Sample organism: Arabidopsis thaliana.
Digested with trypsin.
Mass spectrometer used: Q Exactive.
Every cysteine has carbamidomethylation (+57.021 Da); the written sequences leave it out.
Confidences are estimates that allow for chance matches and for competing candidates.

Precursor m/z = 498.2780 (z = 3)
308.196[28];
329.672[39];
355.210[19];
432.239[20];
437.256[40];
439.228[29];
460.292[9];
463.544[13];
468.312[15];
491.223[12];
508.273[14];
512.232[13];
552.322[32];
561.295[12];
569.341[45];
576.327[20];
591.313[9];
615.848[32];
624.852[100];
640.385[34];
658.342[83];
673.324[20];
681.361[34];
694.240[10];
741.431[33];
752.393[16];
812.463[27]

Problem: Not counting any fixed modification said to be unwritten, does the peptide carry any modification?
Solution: No, nothing to report.

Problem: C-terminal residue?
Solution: Lysine [K].

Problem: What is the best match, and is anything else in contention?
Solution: PFPPLEATATLAHK 0.99

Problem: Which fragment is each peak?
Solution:
308.196	PPL internal
355.210	y3
439.228	b4
552.322	b5
569.341	y5
576.327	y11++
615.848	y12-H2O++
624.852	y12++
640.385	y6
681.361	b6
741.431	y7
752.393	b7
812.463	y8

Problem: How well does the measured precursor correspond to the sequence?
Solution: Calculated m/z: 498.2768; error: +2.4 ppm.